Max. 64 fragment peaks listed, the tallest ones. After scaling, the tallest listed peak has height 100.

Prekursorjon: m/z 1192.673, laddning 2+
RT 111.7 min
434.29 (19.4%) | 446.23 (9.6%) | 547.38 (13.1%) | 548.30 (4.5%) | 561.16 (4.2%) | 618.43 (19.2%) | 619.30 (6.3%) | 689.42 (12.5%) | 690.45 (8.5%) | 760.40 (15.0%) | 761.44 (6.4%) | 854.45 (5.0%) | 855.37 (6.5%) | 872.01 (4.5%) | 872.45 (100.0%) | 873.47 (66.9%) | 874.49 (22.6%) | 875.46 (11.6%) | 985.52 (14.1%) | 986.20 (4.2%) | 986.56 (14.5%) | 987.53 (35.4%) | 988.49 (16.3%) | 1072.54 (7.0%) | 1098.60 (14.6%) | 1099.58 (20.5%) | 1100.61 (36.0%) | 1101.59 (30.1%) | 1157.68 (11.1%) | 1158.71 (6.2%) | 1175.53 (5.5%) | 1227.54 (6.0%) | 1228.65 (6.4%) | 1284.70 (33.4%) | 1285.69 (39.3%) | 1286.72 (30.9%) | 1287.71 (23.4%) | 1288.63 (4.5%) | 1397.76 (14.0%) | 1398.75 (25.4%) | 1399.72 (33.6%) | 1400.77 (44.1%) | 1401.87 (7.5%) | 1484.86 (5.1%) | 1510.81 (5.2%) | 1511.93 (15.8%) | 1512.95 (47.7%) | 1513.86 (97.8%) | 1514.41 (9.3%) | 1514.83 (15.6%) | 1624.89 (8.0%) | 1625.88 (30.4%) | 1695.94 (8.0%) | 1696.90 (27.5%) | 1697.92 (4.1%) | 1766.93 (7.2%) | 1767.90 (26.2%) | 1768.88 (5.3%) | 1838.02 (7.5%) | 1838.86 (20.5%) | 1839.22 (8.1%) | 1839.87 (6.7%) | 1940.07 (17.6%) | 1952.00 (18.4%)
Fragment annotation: 446.23 is y4, 561.16 is y5, 872.45 is y8, 985.52 is y9, 1098.60 is y10, 1227.54 is y11, 1284.70 is y12, 1397.76 is y13, 1510.81 is y14, 1624.89 is y15, 1695.94 is y16, 1766.93 is y17, 1838.02 is y18, 434.29 is b1, 547.38 is b2, 618.43 is b3, 689.42 is b4, 760.40 is b5, 874.49 is b6, 987.53 is b7, 1100.61 is b8, 1157.68 is b9, 1399.72 is b11, 1512.95 is b12, 854.45 is y8-H2O, 855.37 is y8-NH3, 1072.54 is a8, 1484.86 is a12, 548.30 is b2 isotope, 619.30 is b3 isotope, 761.44 is b5 isotope, 873.47 is y8 isotope, 875.46 is b6 isotope, 988.49 is b7 isotope, 1101.59 is b8 isotope, 1158.71 is b9 isotope
Candidates, best first:
* (tmtpro)-EIAAANLLGELLPTLDDVGR	high
Modifications: a TMTpro tag on the N-terminus
Elemental formula: C99[13C]7H179N25[15N]2O34
Calculated mass: 2383.3283 Da
Backbone bonds with an ion: 14 of 19
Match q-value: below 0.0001
Order not shown by the fragments: P13-L15, D17-R20

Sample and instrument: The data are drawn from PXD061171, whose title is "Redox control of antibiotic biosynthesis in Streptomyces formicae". organism=Streptomyces formicae. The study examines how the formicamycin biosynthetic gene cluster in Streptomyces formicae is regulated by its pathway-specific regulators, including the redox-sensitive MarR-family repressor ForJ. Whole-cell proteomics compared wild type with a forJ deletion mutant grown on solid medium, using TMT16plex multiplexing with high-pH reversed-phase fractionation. Recorded for this sample: material: whole-cell biomass; medium: SFM agar; time: 5 days growth. Proteolytic enzyme: trypsin. Mass spectrometer: Orbitrap Eclipse. Fragmentation method: CID. Expect fragment mass errors of up to 0.5 m/z.